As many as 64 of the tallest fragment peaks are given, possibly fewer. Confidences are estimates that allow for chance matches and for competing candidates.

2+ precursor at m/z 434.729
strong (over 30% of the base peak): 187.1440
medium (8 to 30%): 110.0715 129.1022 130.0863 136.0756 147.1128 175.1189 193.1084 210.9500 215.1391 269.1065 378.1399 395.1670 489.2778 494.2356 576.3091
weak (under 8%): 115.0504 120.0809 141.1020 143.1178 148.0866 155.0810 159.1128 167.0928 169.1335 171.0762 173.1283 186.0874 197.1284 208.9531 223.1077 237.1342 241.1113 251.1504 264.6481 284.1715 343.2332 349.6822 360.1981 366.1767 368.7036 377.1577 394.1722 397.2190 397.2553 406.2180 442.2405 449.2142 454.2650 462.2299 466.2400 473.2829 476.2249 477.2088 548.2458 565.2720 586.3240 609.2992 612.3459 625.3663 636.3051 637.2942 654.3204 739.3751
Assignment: GGEDLLHK
Match probability: 0.99
PTMs: none
Backbone bonds with an ion: 6 of 7
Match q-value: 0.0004
Neutral mass: 867.443 Da
Peaks accounted for:
m/z 110.0715: imm(H)
m/z 115.0504: b2+
m/z 129.1022: y1-H2O+
m/z 130.0863: y1-NH3+
m/z 147.1128: y1+
m/z 284.1715: y2+
m/z 368.7036: y6-H2O++
m/z 397.2553: y3+
m/z 406.2180: y7++
m/z 625.3663: y5+

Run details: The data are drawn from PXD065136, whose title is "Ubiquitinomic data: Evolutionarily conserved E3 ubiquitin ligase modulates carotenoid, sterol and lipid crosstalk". Sample species: Phaffia rhodozyma. Sample details: strain: CBS 6938; material: cells; time: 12 h culture; extract: K-ε-GG ubiquitin remnant peptide enrichment. enzyme=trypsin. Spectra were acquired by HCD fragmentation; the instrument was Q Exactive HF-X.